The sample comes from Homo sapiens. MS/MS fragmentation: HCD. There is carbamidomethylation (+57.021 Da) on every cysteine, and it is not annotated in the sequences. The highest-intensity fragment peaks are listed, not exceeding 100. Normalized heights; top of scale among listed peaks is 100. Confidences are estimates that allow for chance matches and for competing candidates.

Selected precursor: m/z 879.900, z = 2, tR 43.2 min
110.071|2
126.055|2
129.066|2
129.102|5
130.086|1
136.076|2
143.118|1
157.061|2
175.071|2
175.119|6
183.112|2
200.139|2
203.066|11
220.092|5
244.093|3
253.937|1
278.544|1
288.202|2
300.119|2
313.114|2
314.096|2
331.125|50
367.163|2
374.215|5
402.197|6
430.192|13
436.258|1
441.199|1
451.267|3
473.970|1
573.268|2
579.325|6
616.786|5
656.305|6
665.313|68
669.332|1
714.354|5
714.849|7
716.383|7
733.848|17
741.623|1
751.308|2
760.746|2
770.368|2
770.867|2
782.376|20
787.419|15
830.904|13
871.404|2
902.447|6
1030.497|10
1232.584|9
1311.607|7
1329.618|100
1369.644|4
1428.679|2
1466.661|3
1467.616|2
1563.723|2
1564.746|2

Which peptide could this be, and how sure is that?
  SDQVPSDQDAHQYLR (0.90)

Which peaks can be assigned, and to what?
m/z 110.071: imm. H
m/z 136.076: imm. Y
m/z 175.071: a2
m/z 175.119: y1
m/z 203.066: b2
m/z 244.093: DQ internal
m/z 288.202: y2
m/z 300.119: PSD internal
m/z 313.114: b3-H2O
m/z 314.096: b3-NH3
m/z 331.125: b3
m/z 402.197: a4
m/z 430.192: b4
m/z 451.267: y3
m/z 573.268: y9 2+
m/z 579.325: y4
m/z 616.786: y10 2+
m/z 656.305: y11-H2O 2+
m/z 665.313: y11 2+
m/z 714.849: y12 2+
m/z 716.383: y5
m/z 770.368: y13-NH3 2+
m/z 770.867: y13-NH3 2+ M+1
m/z 787.419: y6
m/z 902.447: y7
m/z 1030.497: y8
m/z 1311.607: y11-H2O
m/z 1329.618: y11
m/z 1428.679: y12